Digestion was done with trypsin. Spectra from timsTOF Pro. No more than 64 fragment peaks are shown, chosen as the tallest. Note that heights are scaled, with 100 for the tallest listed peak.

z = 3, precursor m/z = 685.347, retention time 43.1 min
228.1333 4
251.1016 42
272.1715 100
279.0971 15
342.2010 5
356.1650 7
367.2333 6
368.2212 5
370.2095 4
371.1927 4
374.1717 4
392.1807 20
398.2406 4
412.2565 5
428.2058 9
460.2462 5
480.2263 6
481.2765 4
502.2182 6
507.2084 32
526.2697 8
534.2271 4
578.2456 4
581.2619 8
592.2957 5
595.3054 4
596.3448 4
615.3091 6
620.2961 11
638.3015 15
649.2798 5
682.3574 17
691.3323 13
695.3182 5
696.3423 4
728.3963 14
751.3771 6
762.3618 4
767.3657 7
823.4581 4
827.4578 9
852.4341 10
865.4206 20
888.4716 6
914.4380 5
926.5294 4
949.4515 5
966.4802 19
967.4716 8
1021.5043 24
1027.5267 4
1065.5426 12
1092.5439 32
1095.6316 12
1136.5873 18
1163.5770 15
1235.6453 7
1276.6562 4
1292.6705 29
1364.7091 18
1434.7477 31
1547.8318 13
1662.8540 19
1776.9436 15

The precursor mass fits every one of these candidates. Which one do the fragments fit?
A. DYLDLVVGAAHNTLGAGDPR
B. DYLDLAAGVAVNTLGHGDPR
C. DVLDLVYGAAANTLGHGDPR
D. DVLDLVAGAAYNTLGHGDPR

B fits best.

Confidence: almost certain
Peak identities: 228.13 (internal AGV); 251.10 (a2); 272.17 (y2); 279.10 (b2); 342.20 (internal LDL); 371.19 (internal DLAA); 374.17 (b3-H2O); 392.18 (b3); 507.21 (b4); 592.30 (a5); 620.30 (b5); 638.30 (y6); 682.36 (y14^2); 691.33 (b6); 751.38 (y7); 762.36 (b7); 852.43 (y8); 888.47 (y18^2); 949.45 (y9-NH3); 966.48 (y9); 1065.54 (y10); 1136.59 (y11); 1235.65 (y12); 1292.67 (y13); 1434.75 (y15); 1547.83 (y16); 1662.85 (y17)
Likely interfering peptide: EFPAVVLLDDPR, 2+, precursor 685.87. Ions: 615.31 (y5); 728.40 (y6); 827.46 (y7); 926.53 (y8)